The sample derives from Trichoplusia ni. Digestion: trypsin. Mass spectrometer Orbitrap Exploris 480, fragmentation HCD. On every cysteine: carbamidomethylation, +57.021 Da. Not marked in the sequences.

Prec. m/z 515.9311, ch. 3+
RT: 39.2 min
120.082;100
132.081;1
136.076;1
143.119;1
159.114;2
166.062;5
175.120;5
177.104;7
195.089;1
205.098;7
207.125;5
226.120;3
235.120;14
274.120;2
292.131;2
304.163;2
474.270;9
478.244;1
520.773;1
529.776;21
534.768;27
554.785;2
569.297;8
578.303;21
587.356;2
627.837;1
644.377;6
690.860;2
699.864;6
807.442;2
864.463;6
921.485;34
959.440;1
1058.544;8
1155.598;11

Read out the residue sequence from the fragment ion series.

Precursor m/z = 515.9311, charge = 3+, neutral mass = 1544.771 Da.

y ladder (C-terminus first), start = water + proton (19.018):
y1 175.120: +156.102 = R
y2 304.163: +129.043 = E
y4 474.270: +170.107 = maybe A + V, or G + L/I; order not shown
y5 587.356: +113.086 = L/I
y6 644.377: +57.021 = G
y7 807.442: +163.065 = Y
y8 864.463: +57.021 = G
y9 921.485: +57.022 = G
y10 1058.544: +137.059 = H
y11 1155.598: +97.054 = P
End of the y ladder to MH+: 390.18 = a gap (residues unknown)

b series read N-terminus first; origin at a proton (1.007):
b2 205.098: +204.091 = maybe F + G; order not shown
b3 292.131: +87.033 = S
b? 959.440: +667.309 = a gap (residues unknown)

Across the two ladders, b 292.131 to the complement of y 1155.598: 99.06 = V

Putting the steps together: <gap 204.091>SVPHGGYGL<gap 170.107>ER. This is not a full sequence. L is written for L/I.

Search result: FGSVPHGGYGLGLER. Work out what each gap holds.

204.091: FG, 204.090 by calculation
170.107: GL, 170.106 by calculation
Total: 1544.774 Da calculated, 1544.771 Da from the precursor.

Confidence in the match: 0.99
Ion assignments: F immonium = 120.082; Y immonium = 136.076; y1 = 175.120; a2 = 177.104; HG internal = 195.089; b2 = 205.098; PH-CO internal = 207.125; PH internal = 235.120; b3-H2O = 274.120; b3 = 292.131; y2 = 304.163; y4 = 474.270; y10-H2O++ = 520.773; y10++ = 529.776; y11-H2O++ = 569.297; y11++ = 578.303; y5 = 587.356; y12++ = 627.837; y6 = 644.377; y14-H2O++ = 690.860; y14++ = 699.864; y7 = 807.442; y8 = 864.463; y9 = 921.485; b10 = 959.440; y10 = 1058.544; y11 = 1155.598